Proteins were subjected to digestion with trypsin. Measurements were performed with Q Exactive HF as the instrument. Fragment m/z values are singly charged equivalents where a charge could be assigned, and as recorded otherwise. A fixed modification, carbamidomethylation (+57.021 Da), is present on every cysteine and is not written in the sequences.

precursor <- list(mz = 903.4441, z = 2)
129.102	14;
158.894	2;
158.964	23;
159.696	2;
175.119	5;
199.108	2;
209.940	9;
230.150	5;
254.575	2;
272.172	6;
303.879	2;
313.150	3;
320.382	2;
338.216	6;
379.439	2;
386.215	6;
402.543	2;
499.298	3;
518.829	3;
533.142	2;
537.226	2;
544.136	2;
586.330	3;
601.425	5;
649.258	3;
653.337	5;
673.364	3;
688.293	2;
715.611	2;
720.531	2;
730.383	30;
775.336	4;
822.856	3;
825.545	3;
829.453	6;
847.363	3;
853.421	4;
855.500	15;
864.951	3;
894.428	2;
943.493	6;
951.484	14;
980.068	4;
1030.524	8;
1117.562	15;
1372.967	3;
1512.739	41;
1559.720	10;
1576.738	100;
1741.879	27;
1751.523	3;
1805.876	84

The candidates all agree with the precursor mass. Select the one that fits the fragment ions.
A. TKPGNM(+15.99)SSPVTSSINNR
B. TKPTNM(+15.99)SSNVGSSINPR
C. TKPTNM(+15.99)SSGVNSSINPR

Choice B, TKPTNM(+15.99)SSNVGSSINPR. Matched b and y ions stand at 3 for A, 13 for B and 11 for C.

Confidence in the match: almost certain, 99%
Identified fragments:
ion	m/z
y(1) +R	175.119
y(2) +P	272.172
y(3) +N	386.215
y(4) +I	499.298
y(5) +S	586.330
y(6) +S	673.364
y(7) +G	730.383
y(8) +V	829.453
y(9) +N	943.493
y(10) +S	1030.524
y(11) +S	1117.562
y(15)	1576.738
b(2) +TK	230.150
y(15)-CH4SO	1512.739
y(15)-NH3	1559.720
p	1805.876
internal-PT	199.108
internal-PTN	313.150